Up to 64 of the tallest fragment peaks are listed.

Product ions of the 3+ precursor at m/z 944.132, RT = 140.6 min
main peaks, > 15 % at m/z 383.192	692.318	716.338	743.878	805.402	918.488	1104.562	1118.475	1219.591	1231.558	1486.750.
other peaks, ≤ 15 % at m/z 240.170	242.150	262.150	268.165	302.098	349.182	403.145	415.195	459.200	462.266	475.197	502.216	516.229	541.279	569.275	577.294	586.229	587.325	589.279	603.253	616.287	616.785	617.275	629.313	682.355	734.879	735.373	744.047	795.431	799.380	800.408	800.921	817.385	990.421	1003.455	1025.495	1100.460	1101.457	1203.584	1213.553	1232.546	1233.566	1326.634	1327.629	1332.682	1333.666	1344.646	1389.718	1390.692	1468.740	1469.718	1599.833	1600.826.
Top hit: IQGC[+57.0215]SAVTGEDLLPGIDWLLDDISSR [99%]
Modifications: carbamidomethylation on C4
Chemical formula: C122H196N32O43S
Monoisotopic mass: 2829.3855 Da
Intensity explained: 84%
Bonds covered: 19 of 25
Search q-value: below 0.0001
Neutral mass: 2829.374 Da
Explained peaks: y13 at 1486.750, y13²⁺ at 743.878, y7 at 805.402, b11 at 1118.475, int PGID at 383.192, y10 at 1219.591, y9 at 1104.562, y8 at 918.488, y6 at 692.318, b12 at 1231.558, b7 at 716.338, b13 at 1344.646, y5 at 577.294, y4 at 462.266, y3 at 349.182, int TGED at 403.145, int GED at 302.098, int PGIDWL at 682.355, int LPG at 268.165, b13-NH3 at 1327.629, b8 at 817.385, b12-H2O at 1213.553, b6 at 617.275, int IDW at 415.195, y11 at 1332.682, y2 at 262.150, b8-H2O at 799.380, b13-H2O at 1326.634, y13-H2O at 1468.740, y13-NH3 at 1469.718, y13-NH3²⁺ at 735.373, b4 at 459.200, y13-H2O²⁺ at 734.879, y14 iso1 at 1600.826, b11-NH3 at 1101.457, b10 at 1003.455, b2 at 242.150, a6 at 589.279, b11-H2O at 1100.460, y14 at 1599.833

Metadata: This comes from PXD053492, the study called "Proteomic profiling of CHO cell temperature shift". Sample organism: Cricetulus griseus. Sample details: strain: CHO-K1 (monoclonal antibody producing); material: cells; medium: SFM-II; treatment: 37 °C (no shift). The peptides come from proteins digested with trypsin. Mass spectrometer Orbitrap Eclipse, fragmentation HCD.